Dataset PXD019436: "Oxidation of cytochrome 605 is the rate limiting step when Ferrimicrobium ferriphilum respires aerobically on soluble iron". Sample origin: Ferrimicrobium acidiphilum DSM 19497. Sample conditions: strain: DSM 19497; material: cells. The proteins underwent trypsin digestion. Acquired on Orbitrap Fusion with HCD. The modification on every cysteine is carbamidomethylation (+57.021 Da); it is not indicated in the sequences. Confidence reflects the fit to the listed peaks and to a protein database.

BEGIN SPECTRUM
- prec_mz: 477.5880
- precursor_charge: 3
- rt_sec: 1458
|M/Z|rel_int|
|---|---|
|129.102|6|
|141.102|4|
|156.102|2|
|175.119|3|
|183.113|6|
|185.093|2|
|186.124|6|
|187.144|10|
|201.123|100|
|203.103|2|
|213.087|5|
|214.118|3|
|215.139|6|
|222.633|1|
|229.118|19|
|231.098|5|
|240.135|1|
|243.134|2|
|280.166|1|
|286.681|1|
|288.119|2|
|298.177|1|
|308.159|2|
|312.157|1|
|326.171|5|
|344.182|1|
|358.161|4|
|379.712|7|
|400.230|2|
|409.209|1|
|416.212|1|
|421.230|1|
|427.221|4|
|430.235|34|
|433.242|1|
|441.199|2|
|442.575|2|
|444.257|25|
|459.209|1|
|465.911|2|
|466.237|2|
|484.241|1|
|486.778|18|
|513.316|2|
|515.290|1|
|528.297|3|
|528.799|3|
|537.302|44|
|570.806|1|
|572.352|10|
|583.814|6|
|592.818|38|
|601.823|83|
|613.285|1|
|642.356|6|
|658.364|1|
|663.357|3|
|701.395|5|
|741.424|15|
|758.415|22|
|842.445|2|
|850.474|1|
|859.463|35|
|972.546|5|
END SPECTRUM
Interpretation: DLETITGQ[Deamidated]KPATR, 0.99
Chemical formula: C60H103N17O23; Calculated mass: 1429.7413 Da; Mass error: +0.6 ppm; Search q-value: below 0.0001; Protein match: Large ribosomal subunit protein uL5 (rplE, A0A0D8FXN9); Location: 63-75; Organism: Ferrimicrobium acidiphilum; Measured neutral mass: 1429.742 Da
Fragment ions: {"201.123": "a2", "601.823": "y11++", "537.302": "y10++", "592.818": "y11-H2O++", "859.463": "y8", "430.235": "y8++", "444.257": "y4", "758.415": "y7", "229.118": "b2", "486.778": "y9++", "187.144": "internal-TI-CO", "572.352": "y5", "379.712": "y7++", "215.139": "internal-TI", "213.087": "internal-ET-H2O", "231.098": "internal-ET", "701.395": "y6", "326.171": "internal-LET-H2O", "972.546": "y9", "358.161": "b3", "214.118": "y4-NH3++", "528.799": "y10-H2O++ iso1", "528.297": "y10-H2O++", "175.119": "y1", "288.119": "internal-TGQ[Deamidated]", "441.199": "b4-H2O", "203.103": "internal-ET-CO", "842.445": "y8-NH3", "243.134": "internal-LE", "344.182": "internal-LET", "416.212": "internal-TGQ[Deamidated]K", "222.633": "y4++", "421.230": "y8-H2O++", "286.681": "y5++", "658.364": "y12++", "459.209": "b4"}